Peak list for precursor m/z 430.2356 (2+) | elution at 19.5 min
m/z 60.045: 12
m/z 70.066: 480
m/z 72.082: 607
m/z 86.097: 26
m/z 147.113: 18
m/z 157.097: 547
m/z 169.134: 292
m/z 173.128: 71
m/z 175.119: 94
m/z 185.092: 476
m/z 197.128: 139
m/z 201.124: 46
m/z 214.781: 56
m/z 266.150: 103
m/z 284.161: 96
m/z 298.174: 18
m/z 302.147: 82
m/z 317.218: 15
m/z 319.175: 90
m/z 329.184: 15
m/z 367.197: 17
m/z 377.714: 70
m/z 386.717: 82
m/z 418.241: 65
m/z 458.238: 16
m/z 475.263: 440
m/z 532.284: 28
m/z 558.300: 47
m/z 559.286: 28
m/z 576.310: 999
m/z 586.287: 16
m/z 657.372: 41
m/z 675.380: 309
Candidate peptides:
1) SPVTGVGSR (99%)
Matched intensity: 97%
Backbone bonds with an ion: 7 of 8
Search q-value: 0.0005
Neutral mass: 858.457 Da
Order not fixed by the main ion series: G7-S8
Matched peaks: {"a1": 60.045, "immonium P": 70.066, "immonium V": 72.082, "a2": 157.097, "PV-CO internal": 169.134, "VT-CO internal": 173.128, "y1": 175.119, "b2": 185.092, "PV internal": 197.128, "VT internal": 201.124, "b3-H2O": 266.150, "b3": 284.161, "PVT internal": 298.174, "y3-NH3": 302.147, "y3": 319.175, "y7-H2O^2": 329.184, "b4-H2O": 367.197, "y8-H2O^2": 377.714, "y8^2": 386.717, "y4": 418.241, "y5-NH3": 458.238, "y5": 475.263, "y6-H2O": 558.300, "y6-NH3": 559.286, "y6": 576.310, "y7-H2O": 657.372, "y7": 675.380}

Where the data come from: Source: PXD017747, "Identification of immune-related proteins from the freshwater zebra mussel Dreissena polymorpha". Biological source: Dreissena polymorpha. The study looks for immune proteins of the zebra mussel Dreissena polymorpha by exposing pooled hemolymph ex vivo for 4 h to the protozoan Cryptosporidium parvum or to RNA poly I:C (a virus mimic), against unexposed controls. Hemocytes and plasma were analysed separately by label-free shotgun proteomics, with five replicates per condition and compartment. The enzyme used for digestion was trypsin. The spectra were recorded on Q Exactive HF.